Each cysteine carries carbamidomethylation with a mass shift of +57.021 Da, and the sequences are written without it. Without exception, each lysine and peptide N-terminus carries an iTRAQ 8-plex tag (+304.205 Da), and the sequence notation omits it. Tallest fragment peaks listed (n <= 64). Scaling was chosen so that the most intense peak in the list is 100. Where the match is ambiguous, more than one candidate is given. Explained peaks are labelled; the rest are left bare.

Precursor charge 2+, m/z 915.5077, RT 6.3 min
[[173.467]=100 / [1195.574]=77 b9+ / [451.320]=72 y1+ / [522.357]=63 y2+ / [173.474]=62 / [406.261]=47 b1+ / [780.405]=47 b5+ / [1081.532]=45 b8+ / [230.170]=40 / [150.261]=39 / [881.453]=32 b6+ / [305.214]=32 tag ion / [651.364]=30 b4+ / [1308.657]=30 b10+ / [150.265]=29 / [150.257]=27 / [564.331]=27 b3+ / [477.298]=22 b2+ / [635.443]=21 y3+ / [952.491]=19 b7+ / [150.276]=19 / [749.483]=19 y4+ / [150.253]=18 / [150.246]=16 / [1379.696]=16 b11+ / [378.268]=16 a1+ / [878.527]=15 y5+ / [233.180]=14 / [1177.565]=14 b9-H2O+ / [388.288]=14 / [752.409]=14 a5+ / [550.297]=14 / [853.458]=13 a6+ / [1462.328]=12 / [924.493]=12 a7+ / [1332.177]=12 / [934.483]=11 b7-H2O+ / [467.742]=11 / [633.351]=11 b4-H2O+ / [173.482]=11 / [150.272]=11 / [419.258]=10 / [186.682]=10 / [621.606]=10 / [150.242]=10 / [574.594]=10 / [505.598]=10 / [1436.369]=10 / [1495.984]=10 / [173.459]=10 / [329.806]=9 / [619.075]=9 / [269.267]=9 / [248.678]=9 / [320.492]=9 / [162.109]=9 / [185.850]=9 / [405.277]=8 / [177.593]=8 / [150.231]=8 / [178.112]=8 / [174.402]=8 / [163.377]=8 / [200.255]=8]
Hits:
1. TASSETAENIAK (secure, 99%)
Modified residues: only the fixed ones
Calculated mass: 1828.9992 Da
Share of listed intensity explained: 52%
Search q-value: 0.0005
Protein: GPN-loop GTPase 1 (NPA3, P47122)
Taxon: Saccharomyces cerevisiae
Measured neutral mass: 1829.001 Da
Residues whose order the peaks leave open: none

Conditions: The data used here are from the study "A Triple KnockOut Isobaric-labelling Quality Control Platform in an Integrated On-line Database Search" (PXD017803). The sample derives from Saccharomyces cerevisiae. Proteins were cut into peptides with trypsin. Fragmentation was carried out by HCD.